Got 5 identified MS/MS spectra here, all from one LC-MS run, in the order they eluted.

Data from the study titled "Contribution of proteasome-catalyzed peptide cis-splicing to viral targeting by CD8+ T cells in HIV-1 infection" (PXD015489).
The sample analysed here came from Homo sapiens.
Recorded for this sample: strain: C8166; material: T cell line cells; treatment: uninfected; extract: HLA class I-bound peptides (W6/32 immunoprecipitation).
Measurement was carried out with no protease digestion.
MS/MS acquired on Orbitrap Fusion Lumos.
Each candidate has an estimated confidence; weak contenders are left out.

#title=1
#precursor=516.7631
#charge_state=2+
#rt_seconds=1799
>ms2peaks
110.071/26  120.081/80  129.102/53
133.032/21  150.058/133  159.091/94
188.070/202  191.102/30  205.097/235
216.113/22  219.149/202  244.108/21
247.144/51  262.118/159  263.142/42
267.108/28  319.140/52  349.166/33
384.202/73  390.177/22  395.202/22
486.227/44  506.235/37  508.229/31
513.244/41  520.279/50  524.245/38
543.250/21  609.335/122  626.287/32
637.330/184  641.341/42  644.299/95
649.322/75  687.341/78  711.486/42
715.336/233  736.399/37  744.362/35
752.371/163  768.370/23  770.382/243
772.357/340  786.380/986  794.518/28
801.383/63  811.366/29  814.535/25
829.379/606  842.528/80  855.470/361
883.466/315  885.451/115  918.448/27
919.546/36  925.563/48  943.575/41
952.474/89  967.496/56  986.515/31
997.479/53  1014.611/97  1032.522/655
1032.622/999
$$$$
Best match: FVHEKEIM
Match confidence: very strong
Modified residues: none
Monoisotopic mass: 1031.5110 Da
Species: Homo sapiens
Fragment matches: H immonium at 110.071; F immonium at 120.081; y1 at 150.058; a2 at 219.149; b2 at 247.144; y2 at 263.142; b3 at 384.202; HEK internal at 395.202; b4 at 513.244; y4 at 520.279; HEKE internal at 524.245; b5 at 641.341; y5 at 649.322; b6-H2O at 752.371; y6-H2O at 768.370; b6 at 770.382; y6 at 786.380; a7 at 855.470; b7 at 883.466; y7 at 885.451; precursor at 1032.522
Further peaks fit a co-eluting peptide: REAEGTAGGW, 2+, precursor 517.24. Ions: y1 at 205.097; y2 at 262.118; y3 at 319.140; y4 at 390.177; b4 at 486.227; b5 at 543.250; b6 at 644.299; b7 at 715.336; b8 at 772.357; b9 at 829.379

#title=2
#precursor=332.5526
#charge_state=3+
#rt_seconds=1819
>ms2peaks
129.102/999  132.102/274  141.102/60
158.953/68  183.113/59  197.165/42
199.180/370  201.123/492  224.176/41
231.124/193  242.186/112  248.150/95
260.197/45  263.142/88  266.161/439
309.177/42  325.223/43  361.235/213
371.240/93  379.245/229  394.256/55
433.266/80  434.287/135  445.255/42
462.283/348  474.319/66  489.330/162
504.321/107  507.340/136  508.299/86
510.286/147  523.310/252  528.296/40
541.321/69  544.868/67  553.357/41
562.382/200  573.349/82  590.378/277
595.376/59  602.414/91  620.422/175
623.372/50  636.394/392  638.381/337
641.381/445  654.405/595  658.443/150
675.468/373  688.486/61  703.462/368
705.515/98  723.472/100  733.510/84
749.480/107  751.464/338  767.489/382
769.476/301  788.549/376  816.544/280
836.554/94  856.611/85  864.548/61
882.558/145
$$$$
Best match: LIKHKIML
Match confidence: very strong
Modified residues: none
Monoisotopic mass: 994.6361 Da
Species: Homo sapiens
Fragment matches: y1 at 132.102; a2 at 199.180; y2 at 263.142; y7-NH3²⁺ at 433.266; b4-H2O at 474.319; y4 at 504.321; b5-H2O at 602.414; b5 at 620.422; y5 at 641.381; a6 at 705.515; b6 at 733.510; y6 at 769.476; a7 at 836.554; b7 at 864.548; y7 at 882.558

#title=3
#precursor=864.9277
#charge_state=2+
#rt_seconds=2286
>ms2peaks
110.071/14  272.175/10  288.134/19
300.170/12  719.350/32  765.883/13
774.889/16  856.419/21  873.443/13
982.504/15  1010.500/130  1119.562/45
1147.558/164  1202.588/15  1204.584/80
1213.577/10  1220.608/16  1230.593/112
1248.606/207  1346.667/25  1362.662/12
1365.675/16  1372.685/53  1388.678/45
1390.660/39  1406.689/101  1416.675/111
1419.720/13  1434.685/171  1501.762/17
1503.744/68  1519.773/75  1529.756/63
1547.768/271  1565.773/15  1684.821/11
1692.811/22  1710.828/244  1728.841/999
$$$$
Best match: SSELVRNSHHTWLY
Match confidence: very strong
Modified residues: none
Monoisotopic mass: 1727.8380 Da
Species: Homo sapiens
Fragment matches: H immonium at 110.071; WL-CO internal at 272.175; TW internal at 288.134; WL internal at 300.170; y5 at 719.350; b8 at 873.443; a9 at 982.504; b9 at 1010.500; a10 at 1119.562; b10 at 1147.558; y9 at 1213.577; a11 at 1220.608; b11-H2O at 1230.593; b11 at 1248.606; a12 at 1406.689; b12-H2O at 1416.675; b12 at 1434.685; a13 at 1519.773; b13-H2O at 1529.756; b13 at 1547.768; precursor at 1728.841

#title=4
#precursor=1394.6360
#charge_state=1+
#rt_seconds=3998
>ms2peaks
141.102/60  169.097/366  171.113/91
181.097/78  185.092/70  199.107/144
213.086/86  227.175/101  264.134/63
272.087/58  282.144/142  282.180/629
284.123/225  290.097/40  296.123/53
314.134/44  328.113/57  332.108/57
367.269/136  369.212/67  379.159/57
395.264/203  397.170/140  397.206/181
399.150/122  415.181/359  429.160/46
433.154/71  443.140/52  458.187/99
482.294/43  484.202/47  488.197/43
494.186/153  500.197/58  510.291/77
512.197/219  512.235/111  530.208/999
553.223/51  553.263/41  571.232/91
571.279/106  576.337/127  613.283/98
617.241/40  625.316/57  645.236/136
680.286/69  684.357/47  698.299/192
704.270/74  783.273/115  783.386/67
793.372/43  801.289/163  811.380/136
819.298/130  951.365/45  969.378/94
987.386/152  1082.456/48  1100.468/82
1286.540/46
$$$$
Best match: SSDPTTDDPALLY
Match confidence: strong
Modified residues: none
Monoisotopic mass: 1393.6249 Da
Species: Homo sapiens
Fragment matches: b3 at 290.097; b5 at 488.197; b6-H2O at 571.232; y5 at 576.337; b7 at 704.270; b8-H2O at 801.289; b8 at 819.298; b10-H2O at 969.378; b10 at 987.386; b11-H2O at 1082.456; b11 at 1100.468

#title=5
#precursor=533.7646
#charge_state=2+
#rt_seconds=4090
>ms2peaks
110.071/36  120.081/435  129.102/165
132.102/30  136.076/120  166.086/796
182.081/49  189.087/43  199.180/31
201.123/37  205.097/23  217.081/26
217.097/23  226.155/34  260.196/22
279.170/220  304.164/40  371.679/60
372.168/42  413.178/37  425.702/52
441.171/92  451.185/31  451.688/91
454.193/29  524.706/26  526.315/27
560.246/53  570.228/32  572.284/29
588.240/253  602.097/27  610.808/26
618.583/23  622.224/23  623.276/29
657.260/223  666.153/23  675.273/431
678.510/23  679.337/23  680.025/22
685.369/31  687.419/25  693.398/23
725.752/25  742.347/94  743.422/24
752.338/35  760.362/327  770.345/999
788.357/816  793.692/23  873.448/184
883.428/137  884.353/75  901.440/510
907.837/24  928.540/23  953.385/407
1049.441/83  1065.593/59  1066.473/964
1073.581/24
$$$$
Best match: SESHFSILF
Match confidence: very strong
Modified residues: none
Monoisotopic mass: 1065.5131 Da
Species: Homo sapiens
Fragment matches: H immonium at 110.071; F immonium at 120.081; y1 at 166.086; a2 at 189.087; SI internal at 201.123; b2 at 217.081; y2 at 279.170; SHF internal at 372.168; a4 at 413.178; b4 at 441.171; a5 at 560.246; b5-H2O at 570.228; b5 at 588.240; b6-H2O at 657.260; b6 at 675.273; a7 at 760.362; b7-H2O at 770.345; b7 at 788.357; a8 at 873.448; b8-H2O at 883.428; b8 at 901.440